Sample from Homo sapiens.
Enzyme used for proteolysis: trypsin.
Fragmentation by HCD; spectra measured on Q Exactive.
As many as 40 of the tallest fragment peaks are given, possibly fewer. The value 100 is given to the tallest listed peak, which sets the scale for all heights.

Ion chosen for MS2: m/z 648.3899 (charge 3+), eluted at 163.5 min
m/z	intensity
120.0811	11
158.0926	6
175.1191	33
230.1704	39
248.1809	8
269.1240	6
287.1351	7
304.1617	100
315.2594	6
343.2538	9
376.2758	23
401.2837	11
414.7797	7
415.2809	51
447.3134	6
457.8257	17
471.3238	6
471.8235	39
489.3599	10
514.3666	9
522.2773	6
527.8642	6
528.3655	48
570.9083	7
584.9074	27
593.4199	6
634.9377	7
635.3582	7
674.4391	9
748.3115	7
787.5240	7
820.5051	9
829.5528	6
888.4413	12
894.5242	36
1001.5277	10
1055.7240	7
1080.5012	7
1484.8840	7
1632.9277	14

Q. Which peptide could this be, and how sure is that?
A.
1) [TMT6plex]-LK[TMT6plex]EILLQVEDER (high)

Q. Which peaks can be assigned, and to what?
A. 158.09 y1-NH3 | 175.12 y1 | 230.17 cleaved tag | 287.14 y2-NH3 | 304.16 y2 | 315.26 a1 | 343.25 b1 | 415.28 b3^2 | 471.82 b4^2 | 528.37 b5^2 | 584.91 b6^2 | 820.51 b10^2 | 829.55 b3 | 888.44 y7 | 1001.53 y8 | 1055.72 b5